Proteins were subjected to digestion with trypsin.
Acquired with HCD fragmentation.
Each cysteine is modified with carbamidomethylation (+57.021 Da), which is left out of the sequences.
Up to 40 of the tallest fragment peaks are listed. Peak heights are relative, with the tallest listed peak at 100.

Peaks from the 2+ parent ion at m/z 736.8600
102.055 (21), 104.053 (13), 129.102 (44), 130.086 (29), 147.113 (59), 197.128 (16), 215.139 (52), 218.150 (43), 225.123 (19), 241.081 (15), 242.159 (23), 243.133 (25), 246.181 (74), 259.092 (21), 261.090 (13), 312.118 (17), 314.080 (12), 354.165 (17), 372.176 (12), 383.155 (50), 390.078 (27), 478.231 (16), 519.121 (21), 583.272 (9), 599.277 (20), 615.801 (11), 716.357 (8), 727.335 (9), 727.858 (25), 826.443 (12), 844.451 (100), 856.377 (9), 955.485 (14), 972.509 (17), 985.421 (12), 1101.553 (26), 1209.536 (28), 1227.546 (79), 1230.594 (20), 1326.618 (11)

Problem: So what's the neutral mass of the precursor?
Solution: A neutral mass of 1471.705 Da follows from (m/z − 1.00728) × 2.

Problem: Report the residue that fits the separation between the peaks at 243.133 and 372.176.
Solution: A gap of 129.043 fits glutamate (E), residue mass 129.043.

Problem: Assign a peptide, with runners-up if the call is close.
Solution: ELEEQPTREDVK
Probability correct: 0.99
Other possibilities: none close

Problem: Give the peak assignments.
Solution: y(1) 147.113, y(2) 246.181, y(7) 844.451, y(8) 972.509, y(9) 1101.553, y(10) 1230.594, y(10)(2+) 615.801, b(2) 243.133, b(3) 372.176, b(10) 1227.546, b(11) 1326.618, y(1)-18 129.102, y(1)-17 130.086, y(7)-18 826.443, y(8)-17 955.485, b(2)-18 225.123, b(3)-18 354.165, b(10)-18 1209.536, a(1) 102.055, a(2) 215.139, parent-18(2+) 727.858, internal-EE-18 241.081, internal-EE 259.092, internal-PTRED 599.277

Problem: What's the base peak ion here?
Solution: m/z 844.451 corresponds to y(7), i.e. the last 7 residues (PTREDVK), charge 1+.